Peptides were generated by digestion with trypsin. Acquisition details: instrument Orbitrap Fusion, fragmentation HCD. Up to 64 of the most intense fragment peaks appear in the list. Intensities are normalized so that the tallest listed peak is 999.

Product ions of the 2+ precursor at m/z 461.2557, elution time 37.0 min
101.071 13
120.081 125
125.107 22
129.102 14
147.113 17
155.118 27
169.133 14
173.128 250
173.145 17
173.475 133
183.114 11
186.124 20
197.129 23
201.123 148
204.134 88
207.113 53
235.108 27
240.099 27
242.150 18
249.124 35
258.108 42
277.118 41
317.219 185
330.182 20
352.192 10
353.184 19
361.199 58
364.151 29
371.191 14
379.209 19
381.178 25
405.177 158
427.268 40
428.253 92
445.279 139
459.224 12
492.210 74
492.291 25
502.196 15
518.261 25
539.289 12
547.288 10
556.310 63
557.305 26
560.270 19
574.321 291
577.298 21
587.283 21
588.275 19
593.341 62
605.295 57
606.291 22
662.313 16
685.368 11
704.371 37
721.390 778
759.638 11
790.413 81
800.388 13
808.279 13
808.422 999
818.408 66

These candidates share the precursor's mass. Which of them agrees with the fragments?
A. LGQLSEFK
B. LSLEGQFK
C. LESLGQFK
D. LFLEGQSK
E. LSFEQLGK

E
Count of matched b and y ions: 2 for A, 5 for B, 2 for C, 2 for D and 10 for E.

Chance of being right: 0.99
Identified fragments:
m/z 101.071: Imm-Q
m/z 120.081: Imm-F
m/z 129.102: y(1)-H2O
m/z 147.113: y(1)
m/z 173.128: a(2)
m/z 183.114: b(2)-H2O
m/z 186.124: y(2)-H2O
m/z 201.123: b(2)
m/z 204.134: y(2)
m/z 207.113: int(SF-CO)
m/z 235.108: int(SF)
m/z 240.099: int(EQ-H2O)
m/z 242.150: int(QL)
m/z 249.124: int(FE-CO)
m/z 258.108: int(EQ)
m/z 277.118: int(FE)
m/z 317.219: y(3)
m/z 330.182: b(3)-H2O
m/z 352.192: y(6)-H2O^2
m/z 353.184: int(EQL-H2O)
m/z 361.199: y(6)^2
m/z 364.151: int(SFE)
m/z 371.191: int(EQL)
m/z 405.177: int(FEQ)
m/z 427.268: y(4)-H2O
m/z 428.253: y(4)-NH3
m/z 445.279: y(4)
m/z 459.224: b(4)-H2O
m/z 492.210: int(SFEQ)
m/z 518.261: int(FEQL)
m/z 556.310: y(5)-H2O
m/z 574.321: y(5)
m/z 577.298: a(5)
m/z 587.283: b(5)-H2O
m/z 605.295: b(5)
m/z 721.390: y(6)
m/z 790.413: y(7)-H2O
m/z 808.422: y(7)